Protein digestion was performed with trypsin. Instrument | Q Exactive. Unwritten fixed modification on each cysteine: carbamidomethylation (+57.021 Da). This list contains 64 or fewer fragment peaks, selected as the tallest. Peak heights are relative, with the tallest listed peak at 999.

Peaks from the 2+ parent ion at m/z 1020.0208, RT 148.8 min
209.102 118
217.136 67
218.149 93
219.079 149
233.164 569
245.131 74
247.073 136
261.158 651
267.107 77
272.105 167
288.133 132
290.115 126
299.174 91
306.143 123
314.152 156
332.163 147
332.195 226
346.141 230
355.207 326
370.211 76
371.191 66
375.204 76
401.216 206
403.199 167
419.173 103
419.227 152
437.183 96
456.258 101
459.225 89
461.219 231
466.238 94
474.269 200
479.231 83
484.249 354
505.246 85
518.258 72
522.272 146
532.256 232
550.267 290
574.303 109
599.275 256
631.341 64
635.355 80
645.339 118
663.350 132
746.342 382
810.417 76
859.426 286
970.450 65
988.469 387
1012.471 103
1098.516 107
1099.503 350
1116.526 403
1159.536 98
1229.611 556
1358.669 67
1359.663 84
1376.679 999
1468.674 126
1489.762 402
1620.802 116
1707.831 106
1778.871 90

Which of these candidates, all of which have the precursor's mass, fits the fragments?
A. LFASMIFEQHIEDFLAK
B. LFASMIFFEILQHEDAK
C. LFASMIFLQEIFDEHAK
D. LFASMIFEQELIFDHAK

Option: C; peptide: LFASMIFLQEIFDEHAK. Series b and y, matched ions: 13 for A, 14 for B, 20 for C and 14 for D.

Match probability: 99%
Peak labels: 218.149 y2 +AK; 355.207 y3 +H; 484.249 y4 +E; 599.275 y5 +D; 746.342 y6 +F; 859.426 y7 +I; 988.469 y8 +E; 1116.526 y9 +Q; 1229.611 y10 +L; 1376.679 y11 +F; 1489.762 y12 +I; 1620.802 y13 +M; 1707.831 y14 +S; 1778.871 y15 +A; 261.158 b2 +LF; 332.195 b3 +A; 419.227 b4 +S; 550.267 b5 +M; 663.350 b6 +I; 810.417 b7 +F; 466.238 y4-H2O; 970.450 y8-H2O; 1098.516 y9-H2O; 1099.503 y9-NH3; 1358.669 y11-H2O; 1359.663 y11-NH3; 401.216 b4-H2O; 532.256 b5-H2O; 645.339 b6-H2O; 233.164 a2; 522.272 a5; 635.355 a6; 209.102 HA internal; 217.136 MI-CO internal; 219.079 SM internal; 245.131 MI internal; 267.107 EH internal; 272.105 ASM-H2O internal; 288.133 FAS-H2O internal; 290.115 ASM internal; 306.143 FAS internal; 314.152 SMI-H2O internal; 332.163 SMI internal; 371.191 LQE internal; 403.199 ASMI internal; 437.183 FASM internal; 479.231 SMIF internal; 518.258 FLQE internal